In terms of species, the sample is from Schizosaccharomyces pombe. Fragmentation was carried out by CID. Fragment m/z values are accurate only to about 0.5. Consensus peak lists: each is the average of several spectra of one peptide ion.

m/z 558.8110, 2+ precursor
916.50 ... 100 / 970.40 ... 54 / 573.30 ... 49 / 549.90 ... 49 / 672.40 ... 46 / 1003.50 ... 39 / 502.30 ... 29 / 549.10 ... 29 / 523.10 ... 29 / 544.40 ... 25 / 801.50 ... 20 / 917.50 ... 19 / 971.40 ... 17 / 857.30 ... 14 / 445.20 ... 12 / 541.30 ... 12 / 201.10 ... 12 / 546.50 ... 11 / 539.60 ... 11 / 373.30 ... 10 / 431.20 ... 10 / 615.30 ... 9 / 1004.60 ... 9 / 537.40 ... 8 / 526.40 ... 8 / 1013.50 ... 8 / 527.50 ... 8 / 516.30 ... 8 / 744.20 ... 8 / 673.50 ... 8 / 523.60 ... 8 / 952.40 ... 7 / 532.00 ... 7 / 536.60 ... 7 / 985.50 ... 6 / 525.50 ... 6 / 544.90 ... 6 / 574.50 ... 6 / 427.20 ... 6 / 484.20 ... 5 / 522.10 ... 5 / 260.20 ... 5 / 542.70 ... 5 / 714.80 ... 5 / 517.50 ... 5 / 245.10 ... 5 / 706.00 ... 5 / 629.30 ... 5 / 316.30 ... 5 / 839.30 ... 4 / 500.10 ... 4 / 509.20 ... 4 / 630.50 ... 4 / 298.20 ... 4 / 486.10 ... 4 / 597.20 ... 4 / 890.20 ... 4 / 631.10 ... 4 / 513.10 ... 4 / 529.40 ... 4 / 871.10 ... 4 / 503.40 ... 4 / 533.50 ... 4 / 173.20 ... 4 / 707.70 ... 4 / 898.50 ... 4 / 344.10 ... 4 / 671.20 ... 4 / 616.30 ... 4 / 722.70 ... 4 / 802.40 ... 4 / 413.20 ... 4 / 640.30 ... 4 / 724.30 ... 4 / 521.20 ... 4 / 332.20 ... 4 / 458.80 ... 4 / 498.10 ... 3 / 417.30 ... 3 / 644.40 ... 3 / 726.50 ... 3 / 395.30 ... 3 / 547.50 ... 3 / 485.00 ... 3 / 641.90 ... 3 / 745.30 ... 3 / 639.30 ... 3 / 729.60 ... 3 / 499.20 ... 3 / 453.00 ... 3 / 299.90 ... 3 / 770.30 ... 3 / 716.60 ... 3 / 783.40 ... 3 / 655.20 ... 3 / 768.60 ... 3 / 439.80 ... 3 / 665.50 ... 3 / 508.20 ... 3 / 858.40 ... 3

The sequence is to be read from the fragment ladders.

Precursor: m/z 558.8110; charge: 2+; neutral mass: 1115.607 Da.

y ions, from the C-terminus, starting at water plus a proton (19.018):
y2 260.20: +241.18 = maybe K/Q + L/I; order not shown
y3 373.30: +113.10 = L/I
y4 502.30: +129.00 = E
y5 573.30: +71.00 = A
y6 672.40: +99.10 = V
y7 801.50: +129.10 = E
y8 916.50: +115.00 = D
y9 1003.50: +87.00 = S
Remaining mass between the last y ion and MH+: 113.11 = L/I

b series, read from the N-terminus, starting from a proton (1.007):
b2 201.10: +200.09 = maybe A + E, or C + P, or L/I + S, or T + V; order not shown
b4 445.20: +244.10 = maybe D + E, or F + P, or L/I + M, or M(+15.99) + P; order not shown
b6 615.30: +170.10 = maybe A + V, or G + L/I; order not shown
b8 857.30: +242.00 = maybe E + L/I, or K/Q + N; order not shown
b9 970.40: +113.10 = L/I
Remainder from the last b ion to MH+ minus water: 128.20 = K/Q

Assigned peptide ISDEVAELIK, theoretical mass 1115.607 Da. The mass differences alone cannot distinguish L from I or K from Q.

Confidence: 0.99
Ions assigned: a2 at 173.20 | b2 at 201.10 | y2 at 260.20 | b3-H2O at 298.20 | y3 at 373.30 | b4-H2O at 427.20 | b4 at 445.20 | y4 at 502.30 | y4+i at 503.40 | p-H2O(2+) at 549.90 | y5 at 573.30 | b6 at 615.30 | b6+i at 616.30 | y6 at 672.40 | y6+i at 673.50 | y7-H2O at 783.40 | y7 at 801.50 | y7+i at 802.40 | b8 at 857.30 | b8+i at 858.40 | y8-H2O at 898.50 | y8 at 916.50 | y8+i at 917.50 | b9 at 970.40 | b9+i at 971.40 | y9-H2O at 985.50 | y9 at 1003.50 | y9+i at 1004.60